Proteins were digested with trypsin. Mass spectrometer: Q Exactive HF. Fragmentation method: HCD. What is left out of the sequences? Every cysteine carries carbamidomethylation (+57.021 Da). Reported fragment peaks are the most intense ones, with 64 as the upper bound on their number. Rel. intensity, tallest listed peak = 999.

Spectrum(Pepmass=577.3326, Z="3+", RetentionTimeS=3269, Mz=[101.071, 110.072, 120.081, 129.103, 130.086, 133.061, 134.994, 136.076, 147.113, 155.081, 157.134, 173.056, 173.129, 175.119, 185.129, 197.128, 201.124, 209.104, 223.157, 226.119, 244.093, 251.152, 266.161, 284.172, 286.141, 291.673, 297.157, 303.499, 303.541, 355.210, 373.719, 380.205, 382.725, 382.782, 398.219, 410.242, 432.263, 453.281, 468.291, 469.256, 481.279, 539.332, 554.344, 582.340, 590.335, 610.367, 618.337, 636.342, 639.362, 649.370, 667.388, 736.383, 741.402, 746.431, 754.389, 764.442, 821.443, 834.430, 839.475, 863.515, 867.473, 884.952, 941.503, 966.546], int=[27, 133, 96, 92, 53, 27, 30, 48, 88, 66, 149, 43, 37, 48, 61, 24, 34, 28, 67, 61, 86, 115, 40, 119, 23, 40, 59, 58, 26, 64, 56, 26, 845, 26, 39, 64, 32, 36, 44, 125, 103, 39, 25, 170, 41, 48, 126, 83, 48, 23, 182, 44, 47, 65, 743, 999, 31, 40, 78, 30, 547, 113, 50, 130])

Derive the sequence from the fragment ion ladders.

Converting the precursor at m/z 577.3326 (3+) to neutral mass gives 1728.976 Da.

y ladder from the C-terminus, baseline water + proton = 19.018:
y1 147.113: +128.095 = K
y2 284.172: +137.059 = H
y3 355.210: +71.038 = A
y4 468.291: +113.081 = L/I
y5 539.332: +71.041 = A
y6 610.367: +71.035 = A
y7 667.388: +57.021 = G
y8 764.442: +97.054 = P
y9 863.515: +99.073 = V
From the last y ion to the whole peptide (MH+): 866.47 = an open gap

b ladder, read from the N-terminal end, beginning with a proton (1.007):
b2 251.152: +250.145 = a gap, perhaps H + L/I
b3 398.219: +147.067 = F
b4 469.256: +71.037 = A
b5 582.340: +113.084 = L/I
b6 639.362: +57.022 = G
b7 754.389: +115.027 = D
b8 867.473: +113.084 = L/I
b9 966.546: +99.073 = V

These singly charged ions give only part of the sequence: [250.145 Da]FALGDLVPGAALAHK. Mass does not tell L from I, so L stands for either.

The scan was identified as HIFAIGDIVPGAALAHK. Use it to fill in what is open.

250.145 Da is HI, whose residues add up to 250.143.
Peptide mass: 1728.968 Da (calculated).

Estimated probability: 0.99
Peaks accounted for:
764.44  y8
382.73  y8^2+
754.39  b7
867.47  b8
667.39  y7
582.34  b5
157.13  AI-CO internal
110.07  H immonium
966.55  b9
469.26  b4
284.17  y2
251.15  b2
481.28  PGAALA internal
120.08  F immonium
129.10  y1-H2O
147.11  y1
839.48  a8
223.16  a2
155.08  PG internal
410.24  PGAAL internal
355.21  y3
226.12  PGA internal
185.13  AI internal
297.16  PGAA internal
130.09  y1-NH3
639.36  b6
610.37  y6
468.29  y4
736.38  b7-H2O
173.06  GD internal
266.16  y2-H2O
291.67  b5^2+
398.22  b3
539.33  y5
432.26  y9^2+
863.52  y9
209.10  AH internal
380.21  b3-H2O
554.34  a5
197.13  VP internal
286.14  IGD internal